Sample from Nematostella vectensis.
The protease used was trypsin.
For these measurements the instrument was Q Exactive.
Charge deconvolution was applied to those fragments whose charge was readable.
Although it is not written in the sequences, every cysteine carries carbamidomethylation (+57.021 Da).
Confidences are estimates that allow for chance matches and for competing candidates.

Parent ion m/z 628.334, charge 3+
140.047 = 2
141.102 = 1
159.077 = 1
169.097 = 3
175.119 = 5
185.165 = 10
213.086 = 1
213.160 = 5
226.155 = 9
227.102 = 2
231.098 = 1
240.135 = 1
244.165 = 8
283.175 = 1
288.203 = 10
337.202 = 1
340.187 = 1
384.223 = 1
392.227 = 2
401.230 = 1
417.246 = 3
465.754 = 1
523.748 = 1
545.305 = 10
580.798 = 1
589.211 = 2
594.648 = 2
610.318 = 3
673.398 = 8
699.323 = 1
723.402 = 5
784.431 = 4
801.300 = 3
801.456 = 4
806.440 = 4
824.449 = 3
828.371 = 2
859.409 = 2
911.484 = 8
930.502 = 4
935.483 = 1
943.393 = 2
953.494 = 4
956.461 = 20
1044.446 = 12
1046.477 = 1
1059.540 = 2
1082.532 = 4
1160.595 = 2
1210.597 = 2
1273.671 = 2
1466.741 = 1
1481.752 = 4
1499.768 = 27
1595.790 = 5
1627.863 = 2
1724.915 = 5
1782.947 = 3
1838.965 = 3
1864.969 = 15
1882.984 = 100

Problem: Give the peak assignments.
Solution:
175.119 y1+ +R
288.203 y2+ +I
417.246 y3+ +E
545.305 y4+ +Q
673.398 y5+ +K
337.202 y5++
801.456 y6+ +Q
401.230 y6++
930.502 y7+ +E
465.754 y7++
1059.540 y8+ +E
1160.595 y9+ +T
580.798 y9++
1273.671 y10+ +L
1499.768 y12+ +PE
1627.863 y13+ +K
1724.915 y14+ +P
594.648 y15+++ +G
159.077 b2+ +TG
384.223 b4+ +PK
610.318 b6+ +PE
723.402 b7+ +L
824.449 b8+ +T
953.494 b9+ +E
1082.532 b10+ +E
1210.597 b11+ +Q
1466.741 b13+ +KQ
1595.790 b14+ +E
784.431 y6-NH3+
392.227 y6-H2O++
1481.752 y12-H2O+
806.440 b8-H2O+
935.483 b9-H2O+
1882.984 precursor+
283.175 int(GPK)
340.187 int(PEL)
699.323 int(PELTEE)

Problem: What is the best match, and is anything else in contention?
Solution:
#1 TGPKPELTEEQKQEIR	99%